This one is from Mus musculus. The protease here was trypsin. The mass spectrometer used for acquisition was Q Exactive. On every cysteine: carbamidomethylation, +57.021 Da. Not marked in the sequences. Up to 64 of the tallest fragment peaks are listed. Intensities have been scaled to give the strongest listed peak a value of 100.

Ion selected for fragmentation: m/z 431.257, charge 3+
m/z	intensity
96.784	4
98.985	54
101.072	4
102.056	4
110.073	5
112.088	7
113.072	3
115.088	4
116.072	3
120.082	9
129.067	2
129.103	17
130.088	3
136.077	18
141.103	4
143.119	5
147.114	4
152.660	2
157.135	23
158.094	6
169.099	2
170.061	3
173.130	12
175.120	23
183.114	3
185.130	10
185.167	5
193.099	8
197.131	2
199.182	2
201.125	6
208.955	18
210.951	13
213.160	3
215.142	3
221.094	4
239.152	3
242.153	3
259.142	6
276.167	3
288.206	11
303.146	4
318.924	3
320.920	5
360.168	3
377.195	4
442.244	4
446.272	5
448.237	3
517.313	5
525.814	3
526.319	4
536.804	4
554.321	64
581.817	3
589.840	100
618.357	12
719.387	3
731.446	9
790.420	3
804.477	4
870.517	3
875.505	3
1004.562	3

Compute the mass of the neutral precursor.
With 1.00728 as the proton mass, (m/z − 1.00728) × 3 = 1290.749 Da.

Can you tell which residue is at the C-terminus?
Arginine, written R.

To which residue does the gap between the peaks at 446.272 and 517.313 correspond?
The step is 71.041; alanine (A) has residue mass 71.037 and matches it.

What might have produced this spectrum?
#1 IAGYRLTAGLTR (confidence 99%)

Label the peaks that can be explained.
101.07 (AG-CO internal); 112.09 (immonium R-NH3); 129.07 (AG internal); 136.08 (immonium Y); 157.14 (a2); 158.09 (y1-NH3); 175.12 (y1); 185.13 (b2); 193.10 (GY-CO internal); 197.13 (LT-H2O internal); 215.14 (LT internal); 221.09 (GY internal); 242.15 (b3); 259.14 (y2-NH3); 276.17 (y2); 377.20 (GYR internal); 446.27 (y4); 448.24 (AGYR internal); 517.31 (y5); 525.81 (y9++); 554.32 (y10++); 589.84 (y11++); 618.36 (y6); 731.45 (y7); 870.52 (y8-NH3)

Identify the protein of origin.
Fibronectin (Fn1, P11276), residues 1023 to 1034.